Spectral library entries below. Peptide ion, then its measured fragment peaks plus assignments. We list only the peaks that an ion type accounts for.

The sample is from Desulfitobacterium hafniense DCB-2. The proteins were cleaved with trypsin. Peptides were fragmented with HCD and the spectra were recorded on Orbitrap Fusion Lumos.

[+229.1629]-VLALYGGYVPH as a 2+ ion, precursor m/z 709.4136
110.072:16% "imm H"
136.077:52% "imm Y"
156.078:80% "y1"
230.172:41% "cleaved tag"
235.121:95% "y2-18"
253.132:58% "y2"
301.247:24% "a1"
442.327:35% "b2"
513.365:76% "b3"
626.450:66% "b4"
903.557:100% "b7"
1038.625:31% "a8"
1066.624:46% "b8"
Confidence in the match: secure, 99%

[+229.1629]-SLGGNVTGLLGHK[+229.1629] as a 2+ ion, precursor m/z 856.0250
110.072:13% "imm H"
230.172:100% "cleaved tag"
289.210:20% "a1"
317.206:37% "b1"
376.280:65% "y1"
402.296:14% "a2"
430.291:13% "b2"
513.340:39% "y2"
544.334:18% "b4"
570.362:44% "y3"
630.385:21% "a5"
658.379:33% "b5"
683.445:26% "y4"
729.452:16% "a6"
757.447:24% "b6"
853.555:31% "y6"
858.495:28% "b7"
897.507:12% "b8-18"
915.518:38% "b8"
1000.605:17% "a9"
1028.603:36% "b9"
1198.709:16% "b11"
Confidence in the match: secure, 99%

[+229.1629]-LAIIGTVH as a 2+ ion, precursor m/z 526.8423
110.072:49% "imm H"
156.078:100% "y1"
230.172:13% "cleaved tag"
237.137:4% "y2-18"
255.148:8% "y2"
315.262:3% "a1"
343.258:12% "b1"
386.300:4% "a2"
414.296:30% "b2"
499.385:6% "a3"
640.465:9% "b4"
697.486:13% "b5"
770.541:5% "a6"
780.525:4% "b6-18"
798.535:8% "b6"
Confidence in the match: secure, 99%

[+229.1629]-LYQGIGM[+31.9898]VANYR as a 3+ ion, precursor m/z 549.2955
101.072:4% "imm Q"
136.077:12% "imm Y"
143.119:8% "GI-28 internal"
158.094:5% "y1-17"
171.115:3% "GI internal"
175.121:14% "y1"
186.089:4% "QG internal"
193.066:8% "GM[+31.9898]-28 internal"
221.061:28% "GM[+31.9898] internal"
230.173:19% "cleaved tag"
235.114:8% "M[+31.9898]V-28 internal"
250.121:4% "NY-28 internal"
263.109:3% "M[+31.9898]V internal"
278.116:2% "NY internal"
285.159:2% "VAN internal"
315.263:13% "a1"
320.131:9% "GM[+31.9898]V internal"
321.159:10% "y2-17"
334.147:3% "IGM[+31.9898] internal"
338.186:7% "y2"
343.258:35% "b1"
391.169:3% "GIGM[+31.9898] internal"
435.203:7% "y3-17"
452.230:12% "y3"
478.328:6% "a2"
506.241:3% "y4-17"
506.323:44% "b2"
523.268:47% "y4"
606.387:9% "a3"
622.337:26% "y5"
634.382:39% "b3"
663.409:7% "a4"
674.378:6% "b4-17"
691.404:100% "b4"
776.494:8% "a5"
785.368:14% "y6"
804.489:9% "b5"
825.365:4% "y7-17"
842.390:93% "y7"
844.485:3% "b6-17"
861.511:17% "b6"
955.475:3% "y8"
996.547:2% "a7"
1012.497:5% "y9"
1024.542:8% "b7"
Confidence in the match: probable, 90%

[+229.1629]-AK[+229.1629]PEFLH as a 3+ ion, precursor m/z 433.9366
110.072:56% "imm H"
120.082:14% "imm F"
156.078:97% "y1"
199.110:2% "PE-28 internal"
227.105:5% "PE internal"
230.173:20% "cleaved tag"
251.153:3% "y2-18"
269.164:5% "y2"
273.215:3% "a1"
301.211:6% "b1"
329.740:21% "b2^2"
374.175:3% "PEF internal"
378.267:2% "b3^2"
442.789:100% "b4^2"
455.323:2% "K[+229.1629]P internal"
516.324:26% "b5^2"
572.867:3% "b6^2"
584.367:2% "K[+229.1629]PE internal"
630.477:1% "a2"
658.472:4% "b2"
856.575:2% "a4"
884.569:5% "b4"
1003.644:3% "a5"
1031.639:2% "b5"
Confidence in the match: secure, 98%

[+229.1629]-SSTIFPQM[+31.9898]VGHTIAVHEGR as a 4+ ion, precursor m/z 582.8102
110.072:17% "imm H"
120.082:95% "imm F"
167.094:3% "GH-28 internal"
175.120:6% "y1"
195.089:6% "GH internal"
198.125:5% "PQ-28 internal"
226.121:21% "PQ internal"
230.172:6% "cleaved tag"
232.142:18% "y2"
239.116:4% "HT internal"
249.627:7% "y4^2"
267.111:6% "HE internal"
292.099:5% "QM[+31.9898] internal"
296.138:4% "GHT internal"
317.205:6% "b1"
361.186:11% "y3"
389.152:24% "PQM[+31.9898] internal"
404.238:14% "b2"
477.291:20% "a3"
481.220:4% "y4-17"
487.276:22% "b3-18"
488.221:5% "PQM[+31.9898]V internal"
498.246:25% "y4"
501.272:4% "y9-18^2"
505.287:100% "b3"
521.933:3% "y14^3"
545.244:3% "PQM[+31.9898]VG internal"
590.377:27% "a4"
597.316:16% "y5"
600.361:12% "b4-18"
618.372:90% "b4"
660.833:4% "y12-18^2"
668.353:33% "y6"
669.839:8% "y12^2"
682.303:6% "PQM[+31.9898]VGH internal"
724.864:6% "y13-18^2"
725.357:13% "y13-17^2"
733.867:4% "y13^2"
737.446:8% "a5"
765.441:29% "b5"
773.389:6% "y14-18^2"
781.438:21% "y7"
782.394:15% "y14^2"
882.487:32% "y8"
1019.546:12% "y9"
1059.548:3% "y10-17"
1076.568:25% "y10"
1175.636:8% "y11"
1338.668:7% "y12"
Confidence in the match: probable, 90%